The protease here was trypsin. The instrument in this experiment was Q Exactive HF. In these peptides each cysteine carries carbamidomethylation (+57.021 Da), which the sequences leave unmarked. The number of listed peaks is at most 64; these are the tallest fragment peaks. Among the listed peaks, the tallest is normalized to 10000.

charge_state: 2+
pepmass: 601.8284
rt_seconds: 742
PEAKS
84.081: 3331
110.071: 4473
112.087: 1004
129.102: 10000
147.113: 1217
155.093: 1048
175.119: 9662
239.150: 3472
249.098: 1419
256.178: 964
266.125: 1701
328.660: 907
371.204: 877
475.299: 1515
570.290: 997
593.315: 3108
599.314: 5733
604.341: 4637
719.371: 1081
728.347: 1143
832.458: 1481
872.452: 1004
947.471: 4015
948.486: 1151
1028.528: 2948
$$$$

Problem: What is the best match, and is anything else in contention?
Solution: VRDLDETAKR [0.99]

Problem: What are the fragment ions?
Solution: [(84.08, "imm. K-NH3"), (112.09, "imm. R-NH3"), (175.12, "y1"), (239.15, "b2-NH3"), (256.18, "b2"), (371.20, "b3"), (475.30, "y4"), (593.32, "precursor-NH3²⁺"), (599.31, "b5"), (604.34, "y5"), (719.37, "y6"), (728.35, "b6"), (832.46, "y7"), (947.47, "y8"), (1028.53, "b9")]

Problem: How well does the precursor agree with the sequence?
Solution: Referenced to the computed m/z of 601.8280, the error is +0.6 ppm.